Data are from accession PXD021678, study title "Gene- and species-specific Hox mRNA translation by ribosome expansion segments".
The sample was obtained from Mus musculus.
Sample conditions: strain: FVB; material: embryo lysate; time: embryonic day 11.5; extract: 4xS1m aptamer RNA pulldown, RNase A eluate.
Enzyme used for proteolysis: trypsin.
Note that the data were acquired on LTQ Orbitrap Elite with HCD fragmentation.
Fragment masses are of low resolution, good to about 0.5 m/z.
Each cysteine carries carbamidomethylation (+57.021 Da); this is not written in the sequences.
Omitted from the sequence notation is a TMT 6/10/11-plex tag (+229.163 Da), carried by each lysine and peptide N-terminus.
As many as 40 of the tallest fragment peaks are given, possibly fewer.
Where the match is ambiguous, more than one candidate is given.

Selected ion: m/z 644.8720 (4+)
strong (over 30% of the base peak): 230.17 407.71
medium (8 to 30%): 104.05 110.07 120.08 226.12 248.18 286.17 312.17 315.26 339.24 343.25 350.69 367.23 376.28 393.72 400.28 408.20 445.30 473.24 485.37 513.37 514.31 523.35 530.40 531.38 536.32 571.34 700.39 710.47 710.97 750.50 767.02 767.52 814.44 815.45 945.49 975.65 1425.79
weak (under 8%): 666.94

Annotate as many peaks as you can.
immonium M at 104.05 | immonium H at 110.07 | immonium F at 120.08 | b3++ at 286.17 | a1+ at 339.24 | b4++ at 350.69 | b1+ at 367.23 | y1+ at 376.28 | b5++ at 407.71 | b6++ at 473.24 | y2+ at 523.35 | b3+ at 571.34 | y7++ at 666.94 | b4+ at 700.39 | y8++ at 710.47 | y4+ at 750.50 | y9++ at 767.02 | b5+ at 814.44 | b5+ isotope at 815.45 | b6+ at 945.49 | y6+ at 975.65

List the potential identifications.
HFGENMVISKPQNLFK (prob. 0.99)

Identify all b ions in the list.
b1, b3, b4, b5 and b6.

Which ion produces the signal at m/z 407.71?
The identity of the m/z 407.71 peak is b5++: the first 5 residues (HFGEN), charge 2+.

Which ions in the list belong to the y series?
y1, y2, y4, y6, y7, y8 and y9.